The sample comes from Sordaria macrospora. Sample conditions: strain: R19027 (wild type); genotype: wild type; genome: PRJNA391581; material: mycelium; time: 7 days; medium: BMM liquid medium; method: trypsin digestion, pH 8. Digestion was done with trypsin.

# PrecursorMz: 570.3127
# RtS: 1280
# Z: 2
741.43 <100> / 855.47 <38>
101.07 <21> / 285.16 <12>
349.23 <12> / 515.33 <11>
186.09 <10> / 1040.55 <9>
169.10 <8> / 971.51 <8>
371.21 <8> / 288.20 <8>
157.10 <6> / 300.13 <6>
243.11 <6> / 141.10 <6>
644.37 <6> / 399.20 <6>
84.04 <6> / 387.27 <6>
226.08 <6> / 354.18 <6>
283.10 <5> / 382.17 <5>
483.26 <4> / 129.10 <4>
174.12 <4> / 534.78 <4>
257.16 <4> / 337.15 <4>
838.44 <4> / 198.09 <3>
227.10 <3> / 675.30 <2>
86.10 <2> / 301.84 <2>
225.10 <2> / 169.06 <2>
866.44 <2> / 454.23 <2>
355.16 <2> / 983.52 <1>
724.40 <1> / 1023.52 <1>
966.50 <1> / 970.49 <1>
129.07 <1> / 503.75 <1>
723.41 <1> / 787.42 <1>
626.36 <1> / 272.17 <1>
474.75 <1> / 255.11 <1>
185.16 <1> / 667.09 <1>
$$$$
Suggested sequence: VGQNPEQVIR - 0.99
Modifications: none
Mass error: +1.2 ppm
Intensity explained: 78%
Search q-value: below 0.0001
Source protein: Programmed cell death protein 2 C-terminal domain-containing protein (SMACR_06052, A0A8S8ZML0)
Protein positions: 327-336
Organism: Sordaria macrospora
Order not fixed by the main ion series: I9-R10
Marked peaks: 288.20 is y2; 387.27 is y3; 515.33 is y4; 644.37 is y5; 741.43 is y6; 371.21 is y6^2; 855.47 is y7; 983.52 is y8; 1040.55 is y9; 157.10 is b2; 285.16 is b3; 399.20 is b4; 626.36 is y5-H2O; 723.41 is y6-H2O; 724.40 is y6-NH3; 838.44 is y7-NH3; 966.50 is y8-NH3; 483.26 is y8-H2O^2; 1023.52 is y9-NH3; 382.17 is b4-NH3; 129.10 is a2; 257.16 is a3; 186.09 is internal GQ; 227.10 is internal PE; 243.11 is internal QN; 300.13 is internal GQN; 337.15 is internal PEQ-H2O; 355.16 is internal PEQ; 454.23 is internal PEQV; 84.04 is imm. E-H2O; 86.10 is imm. L/I; 101.07 is imm. Q